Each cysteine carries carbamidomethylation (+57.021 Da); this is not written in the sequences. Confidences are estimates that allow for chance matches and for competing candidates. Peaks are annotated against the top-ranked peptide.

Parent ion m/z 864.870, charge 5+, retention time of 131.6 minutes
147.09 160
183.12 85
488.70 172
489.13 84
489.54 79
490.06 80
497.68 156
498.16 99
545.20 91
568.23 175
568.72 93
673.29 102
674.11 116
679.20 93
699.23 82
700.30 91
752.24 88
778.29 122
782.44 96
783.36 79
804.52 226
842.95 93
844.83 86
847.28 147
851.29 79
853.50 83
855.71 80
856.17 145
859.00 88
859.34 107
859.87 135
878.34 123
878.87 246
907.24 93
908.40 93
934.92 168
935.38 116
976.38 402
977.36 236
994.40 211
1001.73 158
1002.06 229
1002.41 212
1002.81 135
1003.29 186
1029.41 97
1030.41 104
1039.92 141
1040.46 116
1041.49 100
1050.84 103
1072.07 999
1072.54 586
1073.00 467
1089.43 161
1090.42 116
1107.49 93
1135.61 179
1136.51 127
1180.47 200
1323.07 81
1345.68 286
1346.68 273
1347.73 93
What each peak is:
| m/z | ion |
|---|---|
| 147.09 | y1 +K |
| 782.44 | y7 |
| 1135.61 | y11 |
| 1345.68 | y13 +PL |
| 851.29 | y16^2 +QDI |
| 1323.07 | y25^2 |
| 1002.06 | y28^3 +PDM(+15.99) |
| 1072.07 | y30^3 +PL |
| 679.20 | b6 |
| 778.29 | b7 +V |
| 907.24 | b8 +E |
| 994.40 | b9 +S |
| 497.68 | b9^2 |
| 1107.49 | b10 +I |
| 1180.47 | b33^3 |
| 976.38 | b9-18 |
| 1089.43 | b10-18 |
| 1039.92 | b19^2 or y29^3 |
| 977.36 | b9-18+i |
| 1090.42 | b10-18+i |
| 1136.51 | y11+i |
| 1346.68 | y13+i |
Possible identities:
#1 NAQHVEVESIPLPDM(+15.99)PHAPSNILIQDIPLPGAQPPSILKK: probable
Modifications: oxidation on M15
Molecular formula: C194H315N51O58S
Bonds covered: 12 of 39
Neutral mass: 4319.314 Da

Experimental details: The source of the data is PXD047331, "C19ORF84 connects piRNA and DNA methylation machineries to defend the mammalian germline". The sample was sourced from Mus musculus. Proteolysis was carried out with trypsin. These are HCD spectra acquired on Orbitrap Fusion Lumos. Expect fragment mass errors of up to 0.5 m/z.